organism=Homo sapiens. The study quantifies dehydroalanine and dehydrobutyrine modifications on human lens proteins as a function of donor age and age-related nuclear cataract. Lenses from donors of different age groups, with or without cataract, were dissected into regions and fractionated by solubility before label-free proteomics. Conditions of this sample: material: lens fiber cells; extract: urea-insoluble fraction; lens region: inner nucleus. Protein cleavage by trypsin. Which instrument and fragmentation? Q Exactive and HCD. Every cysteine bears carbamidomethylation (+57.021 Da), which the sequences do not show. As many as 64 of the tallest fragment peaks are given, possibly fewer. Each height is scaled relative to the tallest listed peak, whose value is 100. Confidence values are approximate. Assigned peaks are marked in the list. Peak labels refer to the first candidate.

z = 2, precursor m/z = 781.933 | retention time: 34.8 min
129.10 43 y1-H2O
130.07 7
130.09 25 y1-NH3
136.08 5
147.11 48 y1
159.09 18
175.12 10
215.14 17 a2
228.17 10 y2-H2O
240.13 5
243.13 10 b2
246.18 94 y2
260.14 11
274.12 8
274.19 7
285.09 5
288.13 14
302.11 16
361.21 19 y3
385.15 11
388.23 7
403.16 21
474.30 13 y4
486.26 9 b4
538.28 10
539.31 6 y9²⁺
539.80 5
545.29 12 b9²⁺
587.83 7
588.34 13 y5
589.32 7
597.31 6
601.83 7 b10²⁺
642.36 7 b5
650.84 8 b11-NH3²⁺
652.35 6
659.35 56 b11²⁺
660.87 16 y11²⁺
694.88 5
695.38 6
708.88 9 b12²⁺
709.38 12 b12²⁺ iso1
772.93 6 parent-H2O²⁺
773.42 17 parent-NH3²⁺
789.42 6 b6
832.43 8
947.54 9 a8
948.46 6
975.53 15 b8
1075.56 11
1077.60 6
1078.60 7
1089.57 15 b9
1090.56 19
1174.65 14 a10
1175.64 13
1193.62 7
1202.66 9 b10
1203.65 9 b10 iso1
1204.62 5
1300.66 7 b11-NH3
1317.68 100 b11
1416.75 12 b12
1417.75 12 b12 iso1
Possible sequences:
* LEKDRFSVNLDVK (near certain, 99%)
Chemical formula: C69H115N19O22
Bond coverage: 9 of 12